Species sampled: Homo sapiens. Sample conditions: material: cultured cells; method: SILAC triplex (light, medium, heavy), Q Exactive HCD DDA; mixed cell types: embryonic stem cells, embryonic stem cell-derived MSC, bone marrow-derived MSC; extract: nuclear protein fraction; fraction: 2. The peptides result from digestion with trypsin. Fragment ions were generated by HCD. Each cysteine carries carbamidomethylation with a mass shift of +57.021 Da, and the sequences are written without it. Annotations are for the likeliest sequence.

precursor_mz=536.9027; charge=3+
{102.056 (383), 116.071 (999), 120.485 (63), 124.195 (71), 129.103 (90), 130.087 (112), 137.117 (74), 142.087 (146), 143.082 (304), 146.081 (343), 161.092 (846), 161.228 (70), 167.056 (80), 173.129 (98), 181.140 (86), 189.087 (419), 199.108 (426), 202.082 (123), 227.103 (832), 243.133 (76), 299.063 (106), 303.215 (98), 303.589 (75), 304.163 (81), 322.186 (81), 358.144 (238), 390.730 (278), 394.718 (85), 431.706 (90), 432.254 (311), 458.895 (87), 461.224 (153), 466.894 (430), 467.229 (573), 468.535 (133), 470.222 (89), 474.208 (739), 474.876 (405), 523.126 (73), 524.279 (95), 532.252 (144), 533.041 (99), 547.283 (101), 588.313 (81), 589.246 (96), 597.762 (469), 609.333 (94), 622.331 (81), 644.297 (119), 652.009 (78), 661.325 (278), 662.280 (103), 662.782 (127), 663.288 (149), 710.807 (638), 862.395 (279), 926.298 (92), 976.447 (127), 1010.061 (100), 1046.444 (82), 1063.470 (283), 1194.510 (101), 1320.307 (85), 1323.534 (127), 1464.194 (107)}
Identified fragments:
161.092 a2
474.208 y12^3
710.807 y12^2
597.762 y10^2
189.087 b2
102.056 imm. E
432.254 y3
1063.470 y9
862.395 y7
661.325 y5
358.144 int. PEM
663.288 y11^2 2nd isotope
662.782 y11^2 isotope
976.447 y8
1323.534 y11
644.297 y5-NH3
130.087 y1-NH3
662.280 y11^2
1194.510 y10
547.283 y4
303.215 y2
589.246 y10-NH3^2
129.103 y1-H2O
431.706 y7^2
1046.444 y9-NH3
Hits:
1. TSPEMSNSNNDERK [firm, 99%]
Molecular formula: C61H101N21O28S
Calculated monoisotopic mass: 1607.6846 Da
Precursor mass error: +1.1 ppm
Explained intensity: 46%
Bonds covered: 10 of 13
Species: Homo sapiens